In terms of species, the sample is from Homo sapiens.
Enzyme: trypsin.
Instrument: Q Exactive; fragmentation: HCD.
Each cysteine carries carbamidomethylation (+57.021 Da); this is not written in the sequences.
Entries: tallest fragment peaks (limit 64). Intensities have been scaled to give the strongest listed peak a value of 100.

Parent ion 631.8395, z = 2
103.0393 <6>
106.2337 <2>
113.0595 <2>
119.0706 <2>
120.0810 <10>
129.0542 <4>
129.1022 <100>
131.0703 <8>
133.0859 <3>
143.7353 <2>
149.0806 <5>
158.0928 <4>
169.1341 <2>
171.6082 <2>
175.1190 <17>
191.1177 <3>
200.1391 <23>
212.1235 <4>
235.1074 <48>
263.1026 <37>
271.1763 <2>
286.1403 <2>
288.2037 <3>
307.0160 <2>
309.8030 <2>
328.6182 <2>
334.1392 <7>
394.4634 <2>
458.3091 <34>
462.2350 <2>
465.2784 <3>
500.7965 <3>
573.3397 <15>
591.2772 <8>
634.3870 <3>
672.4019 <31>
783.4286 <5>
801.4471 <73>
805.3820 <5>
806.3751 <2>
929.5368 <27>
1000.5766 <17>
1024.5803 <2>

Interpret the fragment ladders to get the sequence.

In neutral form, the 2+ precursor at m/z 631.8395 has a mass of 1261.664 Da.

In the y series, reading runs from the C-terminus and begins at water plus a proton (19.018):
y1 175.1190: +156.1012 = R
y2 288.2037: +113.0847 = L/I
y4 458.3091: +170.1054 = a gap, perhaps A + V, or G + L/I
y5 573.3397: +115.0306 = D
y6 672.4019: +99.0622 = V
y7 801.4471: +129.0452 = E
y8 929.5368: +128.0897 = K
y9 1000.5766: +71.0398 = A
Interval from the last y ion to the full peptide (MH+): 262.10 = a gap, perhaps D + F, or M + M

b series, read from the N-terminus, starting from a proton (1.007):
b2 263.1026: +262.0953 = a gap, perhaps D + F, or M + M
b3 334.1392: +71.0366 = A
b4 462.2350: +128.0958 = K
b5 591.2772: +129.0422 = E
b7 805.3820: +214.1048 = a gap, perhaps D + V

That gives [262.0953 Da]AKEVD[170.1054 Da]LR; these steps do not settle the rest. L = Leu or Ile.

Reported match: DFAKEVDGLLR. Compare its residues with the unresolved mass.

Gap 262.0953 -> DF (262.095)
Gap 170.1054 -> GL (170.106)
Whole peptide: calculated 1261.667 Da, measured 1261.664.

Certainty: high, 99%
Peak labels: 120.0810: F immonium; 158.0928: y1-NH3; 175.1190: y1; 200.1391: internal AK; 235.1074: a2; 263.1026: b2; 271.1763: y2-NH3; 286.1403: internal DGL; 288.2037: y2; 334.1392: b3; 458.3091: y4; 462.2350: b4; 465.2784: y8 2+; 500.7965: y9 2+; 573.3397: y5; 591.2772: b5; 672.4019: y6; 783.4286: y7-H2O; 801.4471: y7; 805.3820: b7; 929.5368: y8; 1000.5766: y9